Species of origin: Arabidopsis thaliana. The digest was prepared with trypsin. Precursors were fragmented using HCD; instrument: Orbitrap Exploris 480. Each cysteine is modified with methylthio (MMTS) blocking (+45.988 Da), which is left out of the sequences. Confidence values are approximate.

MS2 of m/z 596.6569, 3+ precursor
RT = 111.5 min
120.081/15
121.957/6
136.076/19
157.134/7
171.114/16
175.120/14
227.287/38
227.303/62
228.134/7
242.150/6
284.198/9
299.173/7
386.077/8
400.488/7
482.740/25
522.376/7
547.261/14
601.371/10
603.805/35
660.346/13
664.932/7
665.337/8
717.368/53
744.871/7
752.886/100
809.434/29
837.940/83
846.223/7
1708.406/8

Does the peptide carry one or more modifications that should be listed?
None to report.

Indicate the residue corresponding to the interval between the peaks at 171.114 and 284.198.
The distance between the peaks is 113.084, which fits the residue mass of leucine or isoleucine (L/I), 113.084.

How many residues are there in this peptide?
Residue count: 15.

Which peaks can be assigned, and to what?
175.120: y1 +R, 482.740: y7++, 547.261: y8++ +E, 603.805: y9++ +L, 660.346: y10++ +L, 717.368: y11++ +N, 752.886: y12++ +A, 809.434: y13++ +L, 837.940: y14++ +G, 171.114: b2 +LG, 284.198: b3 +L, 228.134: NL internal, 242.150: GLA internal, 299.173: LAN internal

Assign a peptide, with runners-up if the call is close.
LGLANLLELREECLR, very strong

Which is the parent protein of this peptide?
Pantothenate kinase 2 (PANK2, Q8L5Y9), residues 603 to 617 (shared; other genes: 1).

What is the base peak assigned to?
Ion y12++ is the peak at m/z 752.886: the last 12 residues (ANLLELREECLR), charge 2+.

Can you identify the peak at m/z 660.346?
The ion at m/z 660.346 is y10++, corresponding to the last 10 residues (LLELREECLR), charge 2+.